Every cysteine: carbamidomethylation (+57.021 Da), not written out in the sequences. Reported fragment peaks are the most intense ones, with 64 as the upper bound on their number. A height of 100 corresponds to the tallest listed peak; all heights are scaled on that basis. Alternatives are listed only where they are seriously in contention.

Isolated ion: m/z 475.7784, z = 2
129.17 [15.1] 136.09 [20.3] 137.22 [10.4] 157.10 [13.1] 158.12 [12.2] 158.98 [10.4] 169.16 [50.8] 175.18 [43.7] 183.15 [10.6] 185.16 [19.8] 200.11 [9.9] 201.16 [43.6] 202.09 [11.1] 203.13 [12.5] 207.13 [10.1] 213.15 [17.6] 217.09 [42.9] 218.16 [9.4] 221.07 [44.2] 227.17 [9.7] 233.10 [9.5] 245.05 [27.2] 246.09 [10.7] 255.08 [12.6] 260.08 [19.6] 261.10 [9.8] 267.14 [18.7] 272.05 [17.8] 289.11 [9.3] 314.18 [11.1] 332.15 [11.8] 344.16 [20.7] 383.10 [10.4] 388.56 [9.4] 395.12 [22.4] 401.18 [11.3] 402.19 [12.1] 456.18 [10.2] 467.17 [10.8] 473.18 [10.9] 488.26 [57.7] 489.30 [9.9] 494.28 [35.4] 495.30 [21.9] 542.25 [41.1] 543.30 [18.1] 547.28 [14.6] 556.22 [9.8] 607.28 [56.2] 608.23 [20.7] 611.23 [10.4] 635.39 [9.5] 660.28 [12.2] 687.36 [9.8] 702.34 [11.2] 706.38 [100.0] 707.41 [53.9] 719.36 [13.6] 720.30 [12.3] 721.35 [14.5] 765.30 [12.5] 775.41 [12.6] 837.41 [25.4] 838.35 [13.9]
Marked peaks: 136.09 (immonium Y), 157.10 (y1-H2O), 175.18 (y1), 217.09 (a2), 227.17 (b2-H2O), 245.05 (b2), 344.16 (b3), 395.12 (y3), 494.28 (y4), 556.22 (b5), 607.28 (y5), 608.23 (y5 M+1), 706.38 (y6), 707.41 (y6 M+1), 837.41 (y7), 838.35 (y7 M+1)
Call: IMVIVGYR
Certainty: firm, 99%
Molecular formula: C44H75N11O10S; Bonds covered: 6 of 7; Source protein: Bifunctional protein GlmU (glmU, Q118R6); Protein's organism: Trichodesmium erythraeum; Order taken from the database: G6-Y7

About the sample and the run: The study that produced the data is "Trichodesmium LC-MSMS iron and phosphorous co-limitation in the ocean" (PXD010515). The origin of the sample is Trichodesmium erythraeum IMS101. Conditions of this sample: strain: IMS101. For digestion, trypsin was used. The peptides were measured on Orbitrap Fusion. Fragment m/z values are accurate only to about 0.5.